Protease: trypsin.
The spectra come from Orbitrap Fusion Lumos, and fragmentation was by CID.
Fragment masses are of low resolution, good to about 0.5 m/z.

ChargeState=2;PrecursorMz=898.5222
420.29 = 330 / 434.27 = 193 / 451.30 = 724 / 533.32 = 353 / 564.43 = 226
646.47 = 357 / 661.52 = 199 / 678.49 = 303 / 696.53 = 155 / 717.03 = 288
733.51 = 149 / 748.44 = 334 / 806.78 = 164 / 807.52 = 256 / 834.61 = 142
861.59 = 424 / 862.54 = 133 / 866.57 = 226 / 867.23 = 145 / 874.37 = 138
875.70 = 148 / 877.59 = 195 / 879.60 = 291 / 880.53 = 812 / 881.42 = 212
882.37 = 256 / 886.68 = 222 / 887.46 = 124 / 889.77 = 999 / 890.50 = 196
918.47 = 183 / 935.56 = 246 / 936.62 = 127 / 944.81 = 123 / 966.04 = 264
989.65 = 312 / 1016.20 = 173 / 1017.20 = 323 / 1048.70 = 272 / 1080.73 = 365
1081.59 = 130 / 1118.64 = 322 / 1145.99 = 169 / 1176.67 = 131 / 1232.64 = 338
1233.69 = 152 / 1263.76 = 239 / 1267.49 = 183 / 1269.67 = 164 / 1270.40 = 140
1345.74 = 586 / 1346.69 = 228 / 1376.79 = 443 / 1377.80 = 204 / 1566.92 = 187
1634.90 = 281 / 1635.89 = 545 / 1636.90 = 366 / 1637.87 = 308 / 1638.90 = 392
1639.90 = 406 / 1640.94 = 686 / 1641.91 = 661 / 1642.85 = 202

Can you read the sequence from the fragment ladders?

From precursor m/z 898.5222 and charge 2+, the neutral mass comes to 1795.030 Da.

y series read C-terminus first; origin at water plus a proton (19.018):
y1 451.30: +432.28 = K(+304.21)
y2 564.43: +113.13 = L/I
y3 678.49: +114.06 = N
y4 807.52: +129.03 = E
y5 935.56: +128.04 = Q
y6 1048.70: +113.14 = L/I
y7 1176.67: +127.97 = Q
y8 1263.76: +87.09 = S
y9 1376.79: +113.03 = L/I
From the last y ion up to MH+: 419.25 = D with the terminal +304.21

Series: b; read from: N-terminus; start: a proton (1.007):
b1 420.29: +419.28 = D with the terminal +304.21
b2 533.32: +113.03 = L/I
b4 748.44: +215.12 = a gap consistent with N + T, or Q + S
b5 861.59: +113.15 = L/I
b6 989.65: +128.06 = Q
b7 1118.64: +128.99 = E
b8 1232.64: +114.00 = N
b9 1345.74: +113.10 = L/I
Going from the last b ion to the whole peptide (MH+ minus water): 432.29 = K(+304.21)

The peptide in the match is [TMTpro]-DLSQLQENLK[TMTpro], at 1795.034 Da by calculation. Note that the steps do not separate L from I.

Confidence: 99%
Interpreted peaks: 451.30 (y1), 564.43 (y2), 678.49 (y3), 807.52 (y4), 935.56 (y5), 1048.70 (y6), 1176.67 (y7), 1263.76 (y8), 1376.79 (y9), 420.29 (b1), 533.32 (b2), 748.44 (b4), 861.59 (b5), 989.65 (b6), 1118.64 (b7), 1232.64 (b8), 1345.74 (b9), 434.27 (y1-NH3), 661.52 (y3-NH3), 889.77 (parent-H2O²⁺), 862.54 (b5 13C), 936.62 (y5 13C), 1233.69 (b8 13C), 1346.69 (b9 13C), 1377.80 (y9 13C)